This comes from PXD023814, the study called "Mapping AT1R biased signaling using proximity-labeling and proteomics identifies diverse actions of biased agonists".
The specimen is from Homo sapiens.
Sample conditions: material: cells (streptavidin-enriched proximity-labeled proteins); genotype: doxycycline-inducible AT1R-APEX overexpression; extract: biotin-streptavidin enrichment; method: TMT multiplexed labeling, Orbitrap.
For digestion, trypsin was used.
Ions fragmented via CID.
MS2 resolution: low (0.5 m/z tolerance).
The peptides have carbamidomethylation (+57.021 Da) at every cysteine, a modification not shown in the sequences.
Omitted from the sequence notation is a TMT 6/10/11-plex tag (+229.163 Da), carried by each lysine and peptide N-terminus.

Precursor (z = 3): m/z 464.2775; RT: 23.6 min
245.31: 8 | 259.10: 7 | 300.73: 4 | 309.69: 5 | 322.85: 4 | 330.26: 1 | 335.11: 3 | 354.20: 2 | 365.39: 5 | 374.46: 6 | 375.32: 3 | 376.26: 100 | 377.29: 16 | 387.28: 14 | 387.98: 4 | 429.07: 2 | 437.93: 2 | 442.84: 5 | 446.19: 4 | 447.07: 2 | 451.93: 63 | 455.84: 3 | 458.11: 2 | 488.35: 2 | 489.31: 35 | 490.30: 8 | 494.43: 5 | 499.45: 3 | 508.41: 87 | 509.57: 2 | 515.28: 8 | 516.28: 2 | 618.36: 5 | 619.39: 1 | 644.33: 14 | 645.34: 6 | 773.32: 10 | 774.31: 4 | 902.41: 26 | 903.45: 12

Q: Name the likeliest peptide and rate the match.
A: TALEEEIK
Reliability: 0.99

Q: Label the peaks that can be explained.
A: 245.31 -> y2(2+); 309.69 -> y3(2+); 322.85 -> b4(2+); 376.26 -> y1; 377.29 -> y1 M+1; 387.28 -> b5(2+); 442.84 -> b6-18(2+); 451.93 -> b6(2+); 489.31 -> y2; 490.30 -> y2 M+1; 508.41 -> b7(2+); 515.28 -> b3; 516.28 -> b3 M+1; 618.36 -> y3; 619.39 -> y3 M+1; 644.33 -> b4; 645.34 -> b4 M+1; 773.32 -> b5; 774.31 -> b5 M+1; 902.41 -> b6; 903.45 -> b6 M+1

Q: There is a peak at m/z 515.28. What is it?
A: m/z 515.28 = b3; the first 3 residues (TAL), charge 1+.

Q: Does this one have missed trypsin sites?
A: No missed sites.

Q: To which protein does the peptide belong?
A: Ras GTPase-activating-like protein IQGAP2 (IQGAP2, Q13576), residues 941 to 948.